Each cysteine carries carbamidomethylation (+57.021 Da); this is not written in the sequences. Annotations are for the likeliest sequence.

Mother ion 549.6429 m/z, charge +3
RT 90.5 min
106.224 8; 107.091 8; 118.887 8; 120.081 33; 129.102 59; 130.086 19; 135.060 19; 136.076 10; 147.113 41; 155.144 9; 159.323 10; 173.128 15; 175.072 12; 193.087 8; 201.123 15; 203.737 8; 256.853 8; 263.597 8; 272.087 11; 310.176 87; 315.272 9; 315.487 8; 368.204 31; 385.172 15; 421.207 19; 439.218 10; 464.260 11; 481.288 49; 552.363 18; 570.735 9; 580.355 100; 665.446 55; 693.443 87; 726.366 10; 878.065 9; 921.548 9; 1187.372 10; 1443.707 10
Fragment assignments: 147.11 [y1 +K], 310.18 [y2 +Y], 439.22 [y3 +E], 726.37 [y6 +SSL], 368.20 [b3 +NPR], 481.29 [b4 +I], 580.36 [b5 +V], 693.44 [b6 +L], 921.55 [b8 +LD], 129.10 [y1-18], 130.09 [y1-17], 421.21 [y3-18], 464.26 [b4-17], 552.36 [a5], 665.45 [a6], 173.13 [int SL-28], 175.07 [int SS], 201.12 [int SL], 136.08 [imm. Y]
Suggested sequence: NPRIVLLDSSLEYK
ID confidence: high, 99%
Runners-up: -
Mods: none
Molecular formula: C74H123N19O23
Monoisotopic mass: 1645.9039 Da
Bonds covered: 8 of 13
From protein: T-complex protein 1 subunit gamma (Cct3, P80318)

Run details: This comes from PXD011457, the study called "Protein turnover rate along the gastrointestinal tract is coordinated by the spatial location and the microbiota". The sample was prepared from Mus musculus. Sample conditions: fraction: SAX fraction pH 11. The protease here was trypsin. Ion dissociation was performed by HCD.